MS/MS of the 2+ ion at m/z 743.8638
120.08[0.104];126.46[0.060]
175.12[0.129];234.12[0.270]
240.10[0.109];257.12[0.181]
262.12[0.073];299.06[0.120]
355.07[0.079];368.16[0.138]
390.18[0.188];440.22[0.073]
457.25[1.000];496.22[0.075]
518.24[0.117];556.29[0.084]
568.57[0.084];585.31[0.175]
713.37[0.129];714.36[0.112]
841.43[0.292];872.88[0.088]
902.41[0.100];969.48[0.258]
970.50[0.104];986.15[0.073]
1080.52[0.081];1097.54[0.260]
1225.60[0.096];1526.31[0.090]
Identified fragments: y1 (175.12) | y4 (457.25) | y5 (585.31) | y6 (713.37) | y7 (841.43) | y8 (969.48) | y9 (1097.54) | y10 (1225.60) | b2 (262.12) | b3 (390.18) | b4 (518.24) | b7 (902.41) | y4-NH3 (440.22) | y9-NH3 (1080.52) | a2 (234.12) | QQ internal (257.12) | Imm-F (120.08)
Leading candidate: NFQQQQQQPANR (confident)
Chemical formula: C61H95N23O21
Monoisotopic mass: 1485.7073 Da
Mass error: +3.9 ppm
Share of listed intensity explained: 74%
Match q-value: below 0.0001
Measured neutral mass: 1485.713 Da

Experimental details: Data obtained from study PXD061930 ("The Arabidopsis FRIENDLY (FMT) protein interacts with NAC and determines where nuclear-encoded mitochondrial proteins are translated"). Sample: Arabidopsis thaliana. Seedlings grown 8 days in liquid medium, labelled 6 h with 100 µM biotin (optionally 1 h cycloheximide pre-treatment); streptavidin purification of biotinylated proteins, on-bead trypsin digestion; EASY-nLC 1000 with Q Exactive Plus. Conditions of this sample: material: seedlings; time: 8 days growth, 6 h biotin labelling; medium: liquid medium; extract: streptavidin-purified biotinylated proteins, on-bead trypsin digest. The sample was digested using trypsin. Measured on Q Exactive Plus.